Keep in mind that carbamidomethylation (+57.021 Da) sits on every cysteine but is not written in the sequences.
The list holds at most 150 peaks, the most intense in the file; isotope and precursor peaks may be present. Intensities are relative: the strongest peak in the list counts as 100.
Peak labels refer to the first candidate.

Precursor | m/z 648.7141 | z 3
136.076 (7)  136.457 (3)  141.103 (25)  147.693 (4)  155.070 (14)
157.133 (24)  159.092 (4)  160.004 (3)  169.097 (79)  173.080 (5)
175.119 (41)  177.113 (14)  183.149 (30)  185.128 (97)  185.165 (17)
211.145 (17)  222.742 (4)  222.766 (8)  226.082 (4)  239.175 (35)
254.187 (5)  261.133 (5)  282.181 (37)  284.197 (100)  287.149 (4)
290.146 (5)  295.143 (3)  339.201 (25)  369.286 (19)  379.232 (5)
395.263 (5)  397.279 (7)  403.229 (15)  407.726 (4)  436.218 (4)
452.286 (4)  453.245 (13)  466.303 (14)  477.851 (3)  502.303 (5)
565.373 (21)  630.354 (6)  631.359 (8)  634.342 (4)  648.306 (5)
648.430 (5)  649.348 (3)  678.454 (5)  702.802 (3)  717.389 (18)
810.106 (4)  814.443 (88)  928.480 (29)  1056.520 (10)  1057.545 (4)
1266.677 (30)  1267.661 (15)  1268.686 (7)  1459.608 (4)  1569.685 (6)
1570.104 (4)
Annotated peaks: 175.119 (y(1) +R); 290.146 (y(2) +D); 403.229 (y(3) +I); 502.303 (y(4) +V); 630.354 (y(5) +Q); 717.389 (y(6) +S); 814.443 (y(7) +P); 407.726 (y(7)++); 928.480 (y(8) +N); 1266.677 (y(11) +PLQ); 185.128 (b(2) +LA); 284.197 (b(3) +V); 397.279 (b(4) +I); 565.373 (b(6) +PA); 678.454 (b(7) +I); 157.133 (a(2)); 369.286 (a(4)); 141.103 (internal PA-CO); 169.097 (internal PA); 183.149 (internal IP-CO); 211.145 (internal IP); 282.181 (internal IPA); 339.201 (internal PLQ); 379.232 (internal PAIP); 395.263 (internal IPAI); 452.286 (internal IPLQ); 453.245 (internal PLQN)
Suggested sequence: LAVIPAIPLQNPSQVIDR
Estimated probability: 0.99
Calculated mass: 1943.1204 Da | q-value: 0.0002 | Order not fixed by the main ion series: L1-A2, P5-A6, P8-Q10

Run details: Source species: Verticillium dahliae JR2. Recorded for this sample: strain: JR2; material: mycelium; medium: potato dextrose medium; time: 5 days growth; extract: GFP-Trap pull-down eluate. Proteins were proteolysed with trypsin. Instrument of acquisition: Q Exactive HF. Fragment m/z values are singly charged equivalents where a charge could be assigned, and as recorded otherwise.